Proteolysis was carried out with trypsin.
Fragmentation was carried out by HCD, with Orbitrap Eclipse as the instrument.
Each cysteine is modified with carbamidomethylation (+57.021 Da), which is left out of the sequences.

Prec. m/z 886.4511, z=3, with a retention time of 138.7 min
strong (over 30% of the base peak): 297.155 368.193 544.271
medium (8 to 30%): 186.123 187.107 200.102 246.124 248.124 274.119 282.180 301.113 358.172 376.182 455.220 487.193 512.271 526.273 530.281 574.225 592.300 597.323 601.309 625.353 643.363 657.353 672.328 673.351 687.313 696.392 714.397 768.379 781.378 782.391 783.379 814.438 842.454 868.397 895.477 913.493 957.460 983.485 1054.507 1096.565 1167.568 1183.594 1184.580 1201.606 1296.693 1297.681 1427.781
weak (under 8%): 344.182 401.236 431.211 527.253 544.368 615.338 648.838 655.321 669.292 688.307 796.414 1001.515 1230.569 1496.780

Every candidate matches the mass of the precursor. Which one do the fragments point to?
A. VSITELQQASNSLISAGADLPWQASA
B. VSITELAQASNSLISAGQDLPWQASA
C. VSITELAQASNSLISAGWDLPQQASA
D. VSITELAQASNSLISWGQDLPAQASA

Result: D, VSITELAQASNSLISWGQDLPAQASA. A count of matched b and y ions gives 6 for A, 12 for B, 12 for C and 15 for D.

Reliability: 99%
Peak labels: 187.11 -> b2 | 200.10 -> int AQ | 246.12 -> int SW-CO | 248.12 -> y3 | 274.12 -> int SW | 282.18 -> b3-H2O | 297.16 -> int PAQ | 301.11 -> int GQD | 344.18 -> int ITE | 358.17 -> y4-H2O | 368.19 -> int PAQA | 376.18 -> y4 | 401.24 -> b4 | 431.21 -> int SITE | 455.22 -> int PAQAS | 487.19 -> int WGQD | 512.27 -> b5-H2O | 527.25 -> y6-NH3 | 530.28 -> b5 | 544.27 -> y6 | 625.35 -> b6-H2O | 643.36 -> b6 | 657.35 -> y7 | 696.39 -> b7-H2O | 714.40 -> b7 | 842.45 -> b8 | 895.48 -> b9-H2O | 913.49 -> b9 | 957.46 -> y10 | 983.49 -> b10-NH3 | 1096.57 -> b11-H2O | 1183.59 -> b12-H2O | 1184.58 -> b12-NH3 | 1201.61 -> b12 | 1230.57 -> y12 | 1296.69 -> b13-H2O | 1427.78 -> b14 | 1496.78 -> b15-H2O